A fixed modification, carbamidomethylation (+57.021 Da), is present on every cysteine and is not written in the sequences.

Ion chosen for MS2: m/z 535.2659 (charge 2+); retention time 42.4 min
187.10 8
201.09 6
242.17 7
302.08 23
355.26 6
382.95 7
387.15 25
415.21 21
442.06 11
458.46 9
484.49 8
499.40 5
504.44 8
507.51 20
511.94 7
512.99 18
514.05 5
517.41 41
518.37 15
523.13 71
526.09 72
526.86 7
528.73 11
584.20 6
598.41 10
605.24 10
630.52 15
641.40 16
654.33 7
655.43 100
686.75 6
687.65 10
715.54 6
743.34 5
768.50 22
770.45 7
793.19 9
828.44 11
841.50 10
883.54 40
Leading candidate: GEDIGNEISK(+8.01) - near certain
Modifications: a heavy SILAC label on K10 | Elemental formula: C37[13C]6H72N10[15N]2O19 | Calculated mass: 1068.5179 Da | Precursor mass error: -0.6 ppm | Cleavages seen: 7 of 9 | From protein: Uncharacterized protein (NWMN_1730, A0A0H3K972) | Precursor neutral mass: 1068.517 Da | Order not shown by the fragments: G1-E2, S9-K10
Labelled peaks: 242.17 = y2+; 355.26 = y3+; 484.49 = y4+; 598.41 = y5+; 655.43 = y6+; 768.50 = y7+; 883.54 = y8+; 187.10 = b2+; 302.08 = b3+; 415.21 = b4+; 715.54 = b7+; 828.44 = b8+; 526.09 = prec-H2O++

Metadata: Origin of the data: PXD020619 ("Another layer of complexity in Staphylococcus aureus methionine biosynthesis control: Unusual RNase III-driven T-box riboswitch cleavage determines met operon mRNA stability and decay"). Organism(s): Staphylococcus aureus subsp. aureus str. Newman. Enzymatic digestion was performed using trypsin. Precursors were fragmented using CID. MS2 resolution: low (0.5 m/z tolerance).